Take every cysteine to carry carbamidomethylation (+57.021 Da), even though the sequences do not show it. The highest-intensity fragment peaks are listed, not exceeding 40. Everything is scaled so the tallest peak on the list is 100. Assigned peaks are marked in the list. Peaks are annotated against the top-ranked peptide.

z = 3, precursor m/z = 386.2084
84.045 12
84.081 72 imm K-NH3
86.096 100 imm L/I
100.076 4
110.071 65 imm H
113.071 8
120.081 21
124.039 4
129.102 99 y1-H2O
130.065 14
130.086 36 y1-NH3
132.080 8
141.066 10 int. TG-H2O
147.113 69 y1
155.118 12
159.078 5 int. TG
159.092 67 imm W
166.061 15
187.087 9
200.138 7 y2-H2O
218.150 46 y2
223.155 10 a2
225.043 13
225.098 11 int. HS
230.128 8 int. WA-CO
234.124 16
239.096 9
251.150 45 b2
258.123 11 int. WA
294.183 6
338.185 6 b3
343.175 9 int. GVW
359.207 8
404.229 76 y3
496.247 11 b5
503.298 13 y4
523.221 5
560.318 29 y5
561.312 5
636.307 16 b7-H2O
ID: LHSTGTGVWAK
Confidence in the match: high, 99%
PTMs: none; Chemical formula: C52H81N15O15; Calculated mass: 1155.6037 Da; Mass error: -0.2 ppm; Matched intensity: 83%; Bond coverage: 8 of 10; Residues the ladder does not order: L1-H2, T4-G5

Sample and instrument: Conditions of this sample: organism: Helicobacter pylori. Proteolysis: trypsin.